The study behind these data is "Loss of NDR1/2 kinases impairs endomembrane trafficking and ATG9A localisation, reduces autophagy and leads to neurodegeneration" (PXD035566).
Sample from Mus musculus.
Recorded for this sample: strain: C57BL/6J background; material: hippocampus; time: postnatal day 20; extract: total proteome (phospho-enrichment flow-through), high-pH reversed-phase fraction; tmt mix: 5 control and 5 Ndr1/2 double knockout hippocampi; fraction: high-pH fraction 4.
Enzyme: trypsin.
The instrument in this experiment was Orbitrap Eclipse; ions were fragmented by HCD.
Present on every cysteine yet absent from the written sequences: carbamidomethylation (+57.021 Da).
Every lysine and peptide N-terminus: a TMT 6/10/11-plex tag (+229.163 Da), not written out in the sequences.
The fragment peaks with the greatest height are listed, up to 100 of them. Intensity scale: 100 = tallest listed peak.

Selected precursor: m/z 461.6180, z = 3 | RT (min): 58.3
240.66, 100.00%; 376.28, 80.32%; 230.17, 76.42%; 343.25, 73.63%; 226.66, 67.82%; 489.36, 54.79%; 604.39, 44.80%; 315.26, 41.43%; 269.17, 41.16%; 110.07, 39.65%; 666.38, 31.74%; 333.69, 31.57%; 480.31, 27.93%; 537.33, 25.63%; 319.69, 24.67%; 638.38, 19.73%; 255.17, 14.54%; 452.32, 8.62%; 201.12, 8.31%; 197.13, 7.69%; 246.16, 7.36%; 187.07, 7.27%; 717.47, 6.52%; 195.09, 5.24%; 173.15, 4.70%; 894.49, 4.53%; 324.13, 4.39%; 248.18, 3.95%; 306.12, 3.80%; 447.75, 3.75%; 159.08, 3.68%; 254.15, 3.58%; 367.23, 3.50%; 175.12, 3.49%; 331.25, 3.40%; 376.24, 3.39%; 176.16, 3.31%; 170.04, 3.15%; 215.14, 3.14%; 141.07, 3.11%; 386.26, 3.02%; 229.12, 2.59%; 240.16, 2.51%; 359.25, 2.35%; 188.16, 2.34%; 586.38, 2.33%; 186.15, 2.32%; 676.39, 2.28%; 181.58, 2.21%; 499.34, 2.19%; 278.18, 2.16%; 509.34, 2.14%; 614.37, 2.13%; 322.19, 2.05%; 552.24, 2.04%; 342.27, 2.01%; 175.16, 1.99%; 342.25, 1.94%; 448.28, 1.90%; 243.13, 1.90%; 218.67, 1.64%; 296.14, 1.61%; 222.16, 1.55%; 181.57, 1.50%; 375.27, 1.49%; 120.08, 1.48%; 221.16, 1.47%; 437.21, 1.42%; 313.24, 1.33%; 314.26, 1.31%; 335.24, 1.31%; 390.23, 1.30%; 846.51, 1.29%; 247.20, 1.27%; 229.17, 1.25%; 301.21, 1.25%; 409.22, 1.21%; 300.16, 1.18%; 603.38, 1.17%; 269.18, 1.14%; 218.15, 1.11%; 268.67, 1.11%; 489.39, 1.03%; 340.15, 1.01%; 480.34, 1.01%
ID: IHGEIDIK
Probability: 99%
PTMs: only the fixed ones
Molecular formula: C57[13C]8H109N13[15N]2O17
Calculated monoisotopic mass: 1381.8335 Da
Share of listed intensity explained: 78%
Bonds covered: 7 of 7
Observed mass: 1381.832 Da
Residues the ladder does not order: none
What each peak is:
240.66 b2²⁺
376.28 y1
230.17 intact tag
343.25 b1
489.36 y2
604.39 y3
315.26 a1
269.17 b3²⁺
110.07 imm. H
666.38 b4
333.69 b4²⁺
480.31 b2
537.33 b3
638.38 a4
452.32 a2
201.12 int. ID-CO
187.07 int. GE
717.47 y4
195.09 int. HG
894.49 b6
324.13 int. HGE
306.12 int. HGE-H2O
447.75 b6²⁺
159.08 int. GE-CO
215.14 int. EI-CO
229.12 int. ID
359.25 y1-NH3
586.38 y3-H2O
509.34 a3
243.13 int. EI
437.21 int. HGEI
390.23 b5²⁺
846.51 y5
300.16 int. GEI